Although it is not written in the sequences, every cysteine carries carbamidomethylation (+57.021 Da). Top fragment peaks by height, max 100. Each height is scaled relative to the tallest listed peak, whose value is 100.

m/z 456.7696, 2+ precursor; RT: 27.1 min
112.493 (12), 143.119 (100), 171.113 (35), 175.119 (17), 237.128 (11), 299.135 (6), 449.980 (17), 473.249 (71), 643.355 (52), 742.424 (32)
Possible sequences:
  GIVGLP[+15.9949]GQR - 70%
Neutral mass: 911.525 Da
Identified fragments: a2 = 143.119, b2 = 171.113, y1 = 175.119, y4^2 = 237.128, P[+15.9949]GQ internal = 299.135, y4 = 473.249, y6 = 643.355, y7 = 742.424

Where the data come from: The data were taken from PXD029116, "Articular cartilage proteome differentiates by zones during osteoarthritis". Source species: Homo sapiens. Experimental condition: material: articular cartilage; extract: superficial zone. Protease used: trypsin. Measured on Q Exactive.